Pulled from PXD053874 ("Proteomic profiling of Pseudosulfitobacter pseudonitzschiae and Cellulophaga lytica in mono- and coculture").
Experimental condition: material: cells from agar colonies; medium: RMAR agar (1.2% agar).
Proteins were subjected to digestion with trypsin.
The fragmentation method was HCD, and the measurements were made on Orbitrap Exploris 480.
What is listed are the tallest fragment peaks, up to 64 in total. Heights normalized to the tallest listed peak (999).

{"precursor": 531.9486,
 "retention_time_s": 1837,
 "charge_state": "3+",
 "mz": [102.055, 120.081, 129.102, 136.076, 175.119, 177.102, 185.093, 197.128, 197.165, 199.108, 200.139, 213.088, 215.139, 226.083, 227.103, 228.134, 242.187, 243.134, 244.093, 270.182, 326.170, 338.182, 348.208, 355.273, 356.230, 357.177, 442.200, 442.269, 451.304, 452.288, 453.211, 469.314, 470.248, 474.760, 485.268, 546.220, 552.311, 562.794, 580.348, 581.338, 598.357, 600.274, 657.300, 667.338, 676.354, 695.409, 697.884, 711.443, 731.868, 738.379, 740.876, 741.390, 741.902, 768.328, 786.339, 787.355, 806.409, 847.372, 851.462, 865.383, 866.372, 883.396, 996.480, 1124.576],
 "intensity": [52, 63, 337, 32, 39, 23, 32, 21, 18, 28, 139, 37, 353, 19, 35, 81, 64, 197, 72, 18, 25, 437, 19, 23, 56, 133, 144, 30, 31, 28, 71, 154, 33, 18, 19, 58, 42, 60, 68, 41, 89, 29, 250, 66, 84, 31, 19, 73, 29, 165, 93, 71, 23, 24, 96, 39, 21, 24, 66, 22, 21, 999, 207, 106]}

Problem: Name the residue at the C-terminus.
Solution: Arginine, written R.

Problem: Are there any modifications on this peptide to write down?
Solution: No modification to report.

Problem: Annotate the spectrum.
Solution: y1 +R at 175.119, y2 +Y at 338.182, y3 +D at 453.211, y4 +F at 600.274, y5 +G at 657.300, y6 +E at 786.339, y7 +P at 883.396, y7++ at 442.200, y8 +I at 996.480, y9 +K at 1124.576, y9++ at 562.794, y11++ +NI at 676.354, y12++ +E at 740.876, b2 +LE at 243.134, b3 +N at 357.177, b5 +IK at 598.357, b6 +I at 711.443, y6-H2O at 768.328, y7-H2O at 865.383, y7-NH3 at 866.372, y12-H2O++ at 731.868, b5-H2O at 580.348, a2 at 215.139, internal-PE-CO at 199.108, internal-NI-CO at 200.139, internal-EN-H2O at 226.083, internal-PE at 227.103, internal-NI at 228.134, internal-IK at 242.187, internal-EN at 244.093, internal-IKI at 355.273, internal-NIK at 356.230, internal-NIKI at 469.314, internal-ENIK at 485.268, internal-PEGFD at 546.220, immonium E at 102.055, immonium F at 120.081, immonium Y at 136.076

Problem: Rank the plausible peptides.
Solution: LENIKIPEGFDYR, probability 99%

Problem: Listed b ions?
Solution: b2, b3, b5 and b6.

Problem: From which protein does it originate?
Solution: tRNA uridine 5-carboxymethylaminomethyl modification enzyme MnmG (mnmG, F0RHB4, Cellulophaga lytica), residues 566 to 578.